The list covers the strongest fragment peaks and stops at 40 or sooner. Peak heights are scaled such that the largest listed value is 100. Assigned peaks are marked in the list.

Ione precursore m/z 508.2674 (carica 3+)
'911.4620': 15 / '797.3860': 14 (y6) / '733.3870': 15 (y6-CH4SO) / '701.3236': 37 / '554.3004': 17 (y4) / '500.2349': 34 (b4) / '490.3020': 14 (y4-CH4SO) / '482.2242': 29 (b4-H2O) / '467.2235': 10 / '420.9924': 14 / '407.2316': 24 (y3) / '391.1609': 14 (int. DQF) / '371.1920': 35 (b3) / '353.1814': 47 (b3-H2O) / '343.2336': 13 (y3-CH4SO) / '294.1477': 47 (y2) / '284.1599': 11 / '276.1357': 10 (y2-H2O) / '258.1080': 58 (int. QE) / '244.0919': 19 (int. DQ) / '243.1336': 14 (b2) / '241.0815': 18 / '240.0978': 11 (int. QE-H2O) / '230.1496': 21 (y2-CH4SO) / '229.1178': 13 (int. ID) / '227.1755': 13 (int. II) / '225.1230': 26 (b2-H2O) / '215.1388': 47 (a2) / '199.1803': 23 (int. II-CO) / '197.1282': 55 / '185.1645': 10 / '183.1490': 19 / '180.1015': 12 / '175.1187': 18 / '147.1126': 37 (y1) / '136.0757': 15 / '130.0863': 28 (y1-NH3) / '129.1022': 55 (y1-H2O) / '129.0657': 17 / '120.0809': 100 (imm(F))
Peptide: EIQEIIDQFIM(+15.99)K [99%]
Mods: oxidation on M11
Calculated monoisotopic mass: 1521.7749 Da
Backbone bonds with an ion: 8 of 11
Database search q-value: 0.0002
Protein: Formate acetyltransferase (pflB, C7G8N9)
Position in protein: 310-321
Protein's organism: Roseburia intestinalis

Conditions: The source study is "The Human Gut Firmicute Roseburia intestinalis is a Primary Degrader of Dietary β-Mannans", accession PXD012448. Species sampled: Roseburia intestinalis L1-82. Sample conditions: strain: L1-82; genome: PRJNA30005; medium: YCFA with 0.5% glucose; time: mid-exponential phase. Digested with trypsin. Acquisition details: instrument Q Exactive, fragmentation HCD.